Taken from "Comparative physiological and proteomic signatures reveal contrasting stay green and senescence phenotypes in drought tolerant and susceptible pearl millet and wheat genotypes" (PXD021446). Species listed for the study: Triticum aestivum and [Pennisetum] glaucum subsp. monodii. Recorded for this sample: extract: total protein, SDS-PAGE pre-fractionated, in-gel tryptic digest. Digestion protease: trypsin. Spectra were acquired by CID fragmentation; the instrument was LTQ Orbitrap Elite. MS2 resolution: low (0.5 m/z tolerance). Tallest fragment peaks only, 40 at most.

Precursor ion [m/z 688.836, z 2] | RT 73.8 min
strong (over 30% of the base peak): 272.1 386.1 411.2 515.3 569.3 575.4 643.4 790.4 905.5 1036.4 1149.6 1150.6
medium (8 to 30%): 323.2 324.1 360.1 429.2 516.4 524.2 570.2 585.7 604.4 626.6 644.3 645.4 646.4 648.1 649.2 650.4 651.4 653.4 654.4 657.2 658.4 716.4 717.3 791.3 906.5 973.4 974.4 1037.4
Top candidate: QVLMDFQENPR
Estimated confidence: very high
Also possible: none
PTMs: none | Chemical formula: C59H93N17O19S | Monoisotopic mass: 1375.6554 Da | Explained intensity: 65% | Measured neutral mass: 1375.657 Da | Order taken from the database: Q1-V2, P10-R11
Annotation:
y2	272.1
b3-H2O	323.2
b3-NH3	324.1
y3	386.1
y4	515.3
y4 iso1	516.4
b5-H2O	569.3
y9²⁺	575.4
y5	643.4
y5 iso1	644.3
b6-NH3	717.3
y6	790.4
y6 iso1	791.3
y7	905.5
y7 iso1	906.5
b8-H2O	973.4
y8	1036.4
y8 iso1	1037.4
y9	1149.6
y9 iso1	1150.6